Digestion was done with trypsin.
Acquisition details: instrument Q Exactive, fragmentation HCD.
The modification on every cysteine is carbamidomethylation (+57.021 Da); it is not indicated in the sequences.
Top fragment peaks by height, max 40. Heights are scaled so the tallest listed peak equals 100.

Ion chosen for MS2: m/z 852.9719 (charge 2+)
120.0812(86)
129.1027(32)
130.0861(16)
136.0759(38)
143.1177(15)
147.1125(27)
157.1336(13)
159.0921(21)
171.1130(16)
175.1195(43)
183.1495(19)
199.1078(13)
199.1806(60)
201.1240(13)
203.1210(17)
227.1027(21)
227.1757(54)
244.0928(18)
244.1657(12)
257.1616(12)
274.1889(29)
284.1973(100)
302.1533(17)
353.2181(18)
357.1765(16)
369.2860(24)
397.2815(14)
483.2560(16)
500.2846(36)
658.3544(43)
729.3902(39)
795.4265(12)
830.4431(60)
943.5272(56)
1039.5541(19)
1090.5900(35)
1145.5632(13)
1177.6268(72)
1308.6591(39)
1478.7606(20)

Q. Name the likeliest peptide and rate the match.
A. LLGLMSFLTAGTPEVR, confident

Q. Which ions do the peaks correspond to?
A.
284.1973,b3
120.0812,immonium F
1177.6268,y11
199.1806,a2
830.4431,y8
943.5272,y9
227.1757,b2
175.1195,y1
658.3544,y6
1308.6591,y12
729.3902,y7
500.2846,y4
1090.5900,y10
274.1889,y2
369.2860,a4
227.1027,PE internal
1478.7606,y14
302.1533,GLM internal
171.1130,LG internal
483.2560,y4-NH3
143.1177,LG-CO internal
397.2815,b4
199.1078,TP internal
257.1616,y2-NH3